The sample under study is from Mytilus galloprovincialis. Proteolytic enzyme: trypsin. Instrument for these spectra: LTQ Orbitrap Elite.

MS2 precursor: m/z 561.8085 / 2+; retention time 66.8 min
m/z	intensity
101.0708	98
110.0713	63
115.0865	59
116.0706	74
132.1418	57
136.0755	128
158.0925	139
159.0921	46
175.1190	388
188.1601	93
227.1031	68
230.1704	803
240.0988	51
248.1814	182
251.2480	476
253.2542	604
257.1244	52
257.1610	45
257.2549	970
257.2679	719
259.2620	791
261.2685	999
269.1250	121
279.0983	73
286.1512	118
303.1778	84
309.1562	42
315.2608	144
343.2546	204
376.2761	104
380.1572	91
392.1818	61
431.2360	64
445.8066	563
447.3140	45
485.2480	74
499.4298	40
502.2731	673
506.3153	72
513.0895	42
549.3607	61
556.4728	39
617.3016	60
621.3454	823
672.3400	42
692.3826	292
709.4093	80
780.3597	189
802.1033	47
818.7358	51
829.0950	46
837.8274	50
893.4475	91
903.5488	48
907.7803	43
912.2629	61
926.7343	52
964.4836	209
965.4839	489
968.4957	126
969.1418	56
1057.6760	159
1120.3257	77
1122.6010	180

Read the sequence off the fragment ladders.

The precursor sits at m/z 561.8085 with charge 2+, so the neutral mass is 1121.602 Da.

Here is the y series, read from the C-terminus and starting from water plus a proton (19.018):
y1 175.1190: +156.1012 = R
y2 303.1778: +128.0588 = Q
y3 431.2360: +128.0582 = Q
y4 502.2731: +71.0371 = A
y5 617.3016: +115.0285 = D
y6 780.3597: +163.0581 = Y
Between the last y ion and the whole peptide (MH+): 342.25 = L/I with the terminal +229.16

b series, read from the N-terminus, beginning at a proton (1.007):
b1 343.2546: +342.2473 = L/I with the terminal +229.16
b2 506.3153: +163.0607 = Y
b3 621.3454: +115.0301 = D
b4 692.3826: +71.0372 = A
The last b ion falls 412.22 short of MH+ minus water, which corresponds to a gap that this step does not resolve

The match is (tmt)-LYDAQQR (calculated mass 1121.603 Da). The mass differences alone cannot distinguish L from I.

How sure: probable, 90%
Labelled peaks:
mz,ion
621.3454,b3
230.1704,cleaved tag
502.2731,y4
175.1190,y1
692.3826,b4
343.2546,b1
780.3597,y6
315.2608,a1
158.0925,y1-NH3
136.0755,immonium Y
286.1512,y2-NH3
101.0708,immonium Q
303.1778,y2
485.2480,y4-NH3
506.3153,b2
431.2360,y3
617.3016,y5
309.1562,y5++